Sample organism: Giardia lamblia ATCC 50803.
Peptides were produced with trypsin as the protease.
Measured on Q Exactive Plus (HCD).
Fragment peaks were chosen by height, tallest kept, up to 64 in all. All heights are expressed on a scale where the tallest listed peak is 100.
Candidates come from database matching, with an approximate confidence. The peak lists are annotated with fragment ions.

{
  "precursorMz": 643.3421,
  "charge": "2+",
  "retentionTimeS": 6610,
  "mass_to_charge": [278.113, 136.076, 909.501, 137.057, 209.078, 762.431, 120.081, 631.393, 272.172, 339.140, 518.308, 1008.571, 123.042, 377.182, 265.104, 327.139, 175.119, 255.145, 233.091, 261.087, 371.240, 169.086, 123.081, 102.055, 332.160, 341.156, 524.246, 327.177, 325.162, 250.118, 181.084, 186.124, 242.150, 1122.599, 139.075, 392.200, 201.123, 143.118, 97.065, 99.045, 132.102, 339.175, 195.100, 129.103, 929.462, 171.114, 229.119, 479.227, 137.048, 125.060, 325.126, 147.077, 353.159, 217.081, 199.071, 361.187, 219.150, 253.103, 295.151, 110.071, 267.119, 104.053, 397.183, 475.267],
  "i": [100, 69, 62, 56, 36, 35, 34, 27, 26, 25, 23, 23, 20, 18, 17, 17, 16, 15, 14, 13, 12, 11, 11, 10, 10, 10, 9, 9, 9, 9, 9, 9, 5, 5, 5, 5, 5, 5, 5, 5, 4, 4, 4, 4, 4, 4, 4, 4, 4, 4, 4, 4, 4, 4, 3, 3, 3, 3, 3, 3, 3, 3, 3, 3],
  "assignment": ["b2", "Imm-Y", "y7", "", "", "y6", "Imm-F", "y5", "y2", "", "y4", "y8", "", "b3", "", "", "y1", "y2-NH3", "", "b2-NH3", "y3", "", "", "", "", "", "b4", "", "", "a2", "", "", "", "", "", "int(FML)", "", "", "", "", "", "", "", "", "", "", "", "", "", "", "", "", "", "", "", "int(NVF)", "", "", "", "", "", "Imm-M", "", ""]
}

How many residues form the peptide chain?
10 residues in total.

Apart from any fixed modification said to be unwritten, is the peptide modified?
Nope.

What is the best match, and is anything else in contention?
1. YNVFMLFVPR, secure, 99%

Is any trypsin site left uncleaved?
Zero missed sites.